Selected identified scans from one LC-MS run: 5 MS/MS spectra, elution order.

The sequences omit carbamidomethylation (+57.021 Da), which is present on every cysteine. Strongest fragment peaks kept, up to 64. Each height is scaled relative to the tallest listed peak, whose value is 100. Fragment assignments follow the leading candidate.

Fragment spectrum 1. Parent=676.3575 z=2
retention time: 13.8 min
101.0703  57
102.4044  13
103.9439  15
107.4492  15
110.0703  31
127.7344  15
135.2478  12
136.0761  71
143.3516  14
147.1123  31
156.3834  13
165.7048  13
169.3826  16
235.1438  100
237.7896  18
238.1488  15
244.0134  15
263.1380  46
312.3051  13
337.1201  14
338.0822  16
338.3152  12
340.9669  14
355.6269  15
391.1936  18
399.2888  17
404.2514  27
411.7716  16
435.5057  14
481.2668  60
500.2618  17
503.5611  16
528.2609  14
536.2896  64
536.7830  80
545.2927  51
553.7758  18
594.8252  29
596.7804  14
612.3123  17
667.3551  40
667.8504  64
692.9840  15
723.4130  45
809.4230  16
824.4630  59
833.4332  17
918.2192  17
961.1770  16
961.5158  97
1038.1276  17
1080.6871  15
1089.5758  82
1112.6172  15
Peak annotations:
101.07 → imm(Q)
110.07 → imm(H)
136.08 → imm(Y)
147.11 → y1
235.14 → a2
263.14 → b2
391.19 → b3
404.25 → y4
481.27 → y8++
500.26 → a4
528.26 → b4
536.29 → y9-H2O++
536.78 → y9-NH3++
545.29 → y9++
553.78 → b9++
594.83 → y10++
667.36 → precursor-H2O++
667.85 → precursor-NH3++
723.41 → y6
824.46 → y7
961.52 → y8
1089.58 → y9
Ranking:
1) YVQHTYRTGVK - 0.99
Elemental formula: C61H94N18O17
Precursor error: -2.9 ppm
Bond coverage: 8 of 10
Order not fixed by the main ion series: Y6-R7, T8-G9

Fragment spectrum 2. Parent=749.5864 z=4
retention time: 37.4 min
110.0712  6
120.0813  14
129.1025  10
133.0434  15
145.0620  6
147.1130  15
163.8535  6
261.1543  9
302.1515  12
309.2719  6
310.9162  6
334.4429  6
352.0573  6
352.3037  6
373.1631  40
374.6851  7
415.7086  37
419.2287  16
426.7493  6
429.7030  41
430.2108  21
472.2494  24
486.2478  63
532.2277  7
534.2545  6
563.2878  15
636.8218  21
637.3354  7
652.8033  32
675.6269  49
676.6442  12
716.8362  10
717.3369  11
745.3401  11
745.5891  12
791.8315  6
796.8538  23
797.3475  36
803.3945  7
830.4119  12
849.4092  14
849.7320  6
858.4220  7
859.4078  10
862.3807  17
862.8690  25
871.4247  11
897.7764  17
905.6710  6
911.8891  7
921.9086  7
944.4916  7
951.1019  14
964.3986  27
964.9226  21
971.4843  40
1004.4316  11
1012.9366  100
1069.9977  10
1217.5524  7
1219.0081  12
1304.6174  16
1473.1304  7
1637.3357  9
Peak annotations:
110.07 → imm(H)
120.08 → imm(F)
129.10 → y1-H2O
133.04 → imm(C(cam))
145.06 → b2
147.11 → y1
261.15 → y3
302.15 → int. PGF
373.16 → b6++
419.23 → y5
429.70 → b7++
486.25 → b8++
534.25 → y6
563.29 → b10++
636.82 → b11++
652.80 → y13++
675.63 → y19+++
716.84 → y14++
717.34 → y14++ M+1
745.34 → precursor-NH3++++
745.59 → precursor-NH3++++ M+1
796.85 → y15++
862.38 → y16++
897.78 → y24+++
951.10 → y25+++
964.40 → y18++
971.48 → b8
1004.43 → y19-NH3++
1012.94 → y19++
1304.62 → y13
Ranking:
1) GSCFHRIIPGFMCQGGDFTRHN[Deamidated]GTGGK - 0.90
Elemental formula: C127H191N41O38S3
Precursor error: -9.0 ppm
Bond coverage: 15 of 26
Order not fixed by the main ion series: G1-S2, F4-R6, G15-H21, G23-T24

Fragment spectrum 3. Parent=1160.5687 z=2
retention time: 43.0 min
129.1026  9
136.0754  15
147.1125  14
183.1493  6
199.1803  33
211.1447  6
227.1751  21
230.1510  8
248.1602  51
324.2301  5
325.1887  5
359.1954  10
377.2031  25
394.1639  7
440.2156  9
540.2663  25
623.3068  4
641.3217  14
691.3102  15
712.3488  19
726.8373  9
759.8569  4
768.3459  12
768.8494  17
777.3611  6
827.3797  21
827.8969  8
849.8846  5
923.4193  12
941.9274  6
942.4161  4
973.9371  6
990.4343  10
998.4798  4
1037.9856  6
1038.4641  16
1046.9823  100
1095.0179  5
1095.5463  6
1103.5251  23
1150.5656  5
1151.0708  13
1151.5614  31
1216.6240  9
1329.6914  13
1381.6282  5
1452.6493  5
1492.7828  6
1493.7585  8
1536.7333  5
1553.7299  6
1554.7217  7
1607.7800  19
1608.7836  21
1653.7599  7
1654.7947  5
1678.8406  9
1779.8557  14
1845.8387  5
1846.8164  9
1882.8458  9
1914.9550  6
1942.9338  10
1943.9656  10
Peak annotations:
129.10 → y1-H2O
136.08 → imm(Y)
147.11 → y1
183.15 → int. LP-CO
199.18 → a2
211.14 → int. LP
227.18 → b2
230.15 → y2-H2O
248.16 → y2
324.23 → b3
325.19 → int. PLN
359.20 → y3-H2O
377.20 → y3
394.16 → int. TYE
440.22 → int. PLND
540.27 → y4
623.31 → y5-H2O
641.32 → y5
712.35 → y6
827.38 → y7
941.93 → y15++
990.43 → y8
1037.99 → y17-H2O++
1038.46 → y17-NH3++
1046.98 → y17++
1095.02 → y18-NH3++
1103.53 → y9
1151.07 → precursor-H2O++
1151.56 → precursor-NH3++
1216.62 → b10
1329.69 → b11
1492.78 → b12
1607.78 → b13
1608.78 → b13 M+1
1653.76 → y13
1678.84 → b14
1779.86 → b15
1882.85 → y15
1942.93 → b16
Ranking:
1) LLPLNDCRYALYDATYETK with an M+1 precursor - 0.90
Elemental formula: C104H159N25O33S
Bond coverage: 13 of 18
Order not fixed by the main ion series: N5-D6, C7-A10

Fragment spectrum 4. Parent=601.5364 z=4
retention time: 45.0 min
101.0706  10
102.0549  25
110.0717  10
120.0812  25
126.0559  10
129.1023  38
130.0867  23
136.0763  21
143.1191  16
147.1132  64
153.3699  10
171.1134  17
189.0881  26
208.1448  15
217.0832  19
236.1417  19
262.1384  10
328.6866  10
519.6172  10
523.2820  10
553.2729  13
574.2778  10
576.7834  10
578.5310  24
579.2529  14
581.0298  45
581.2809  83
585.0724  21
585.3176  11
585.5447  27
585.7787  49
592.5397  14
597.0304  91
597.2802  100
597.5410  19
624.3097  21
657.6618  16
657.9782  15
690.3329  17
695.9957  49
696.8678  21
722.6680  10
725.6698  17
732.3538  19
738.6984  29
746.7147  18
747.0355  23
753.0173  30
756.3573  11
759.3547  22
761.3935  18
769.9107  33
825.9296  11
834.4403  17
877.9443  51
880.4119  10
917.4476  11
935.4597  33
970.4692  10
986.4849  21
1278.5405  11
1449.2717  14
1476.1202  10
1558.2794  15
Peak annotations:
102.05 → imm(E)
120.08 → imm(F)
129.10 → y1-H2O
130.09 → y1-NH3
147.11 → y1
262.14 → y2
597.03 → precursor-H2O++++
597.28 → precursor-NH3++++
657.66 → y16+++
696.00 → y17+++
696.87 → y11-NH3++
738.70 → y18+++
753.02 → b18+++
761.39 → y12-NH3++
769.91 → y12++
825.93 → y13-NH3++
834.44 → y13++
877.94 → y14++
935.46 → y15++
Ranking:
1) [Acetyl]-M[Oxidation]KDTDSEEEIREAFRVFDK - 0.90
Elemental formula: C102H159N27O38S
Precursor error: +4.4 ppm
Bond coverage: 9 of 18
Order not fixed by the main ion series: E8-F17

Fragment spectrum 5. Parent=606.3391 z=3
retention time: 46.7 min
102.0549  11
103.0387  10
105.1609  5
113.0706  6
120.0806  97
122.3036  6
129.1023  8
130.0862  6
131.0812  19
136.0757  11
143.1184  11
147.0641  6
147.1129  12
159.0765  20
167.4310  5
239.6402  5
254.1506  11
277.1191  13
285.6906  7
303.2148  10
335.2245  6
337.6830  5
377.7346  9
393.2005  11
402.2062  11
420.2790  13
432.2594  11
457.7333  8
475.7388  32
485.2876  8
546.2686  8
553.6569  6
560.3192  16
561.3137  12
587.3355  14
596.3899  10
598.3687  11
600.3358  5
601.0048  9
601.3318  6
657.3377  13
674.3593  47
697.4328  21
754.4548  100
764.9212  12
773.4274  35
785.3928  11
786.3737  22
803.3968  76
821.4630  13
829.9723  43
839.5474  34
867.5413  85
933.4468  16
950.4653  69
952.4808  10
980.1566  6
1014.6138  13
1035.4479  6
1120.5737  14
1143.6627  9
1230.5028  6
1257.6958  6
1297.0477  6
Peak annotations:
102.05 → imm(E)
120.08 → imm(F)
129.10 → y1-H2O
130.09 → y1-NH3
131.08 → a2
147.11 → y1
159.08 → b2
254.15 → b3-H2O
277.12 → int. FE
303.21 → y2
337.68 → y5++
377.73 → b8++
393.20 → y6-H2O++
402.21 → y6++
432.26 → y3
475.74 → y7++
485.29 → b5
560.32 → y4
587.34 → y15+++
598.37 → b6
600.34 → precursor-H2O+++
601.33 → y10-H2O++
657.34 → y5-NH3
674.36 → y5
697.43 → b7
754.45 → b8
764.92 → y13-NH3++
773.43 → y13++
785.39 → y6-H2O
786.37 → y6-NH3
803.40 → y6
821.46 → y14-NH3++
829.97 → y14++
839.55 → a9
867.54 → b9
933.45 → y7-NH3
950.47 → y7
1014.61 → b10
1120.57 → y9
1143.66 → b11
1257.70 → b12
Ranking:
1) GTLGRLVGIFENQERK - 0.99
Elemental formula: C79H133N25O24
Precursor error: -0.0 ppm
Bond coverage: 14 of 15
Order not fixed by the main ion series: G4-R5

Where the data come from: Sampled organism(s): Homo sapiens. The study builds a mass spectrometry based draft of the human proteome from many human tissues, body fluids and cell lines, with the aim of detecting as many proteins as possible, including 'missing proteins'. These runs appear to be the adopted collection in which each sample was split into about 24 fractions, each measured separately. Proteins were cut into peptides with trypsin. Method used for fragmentation: HCD.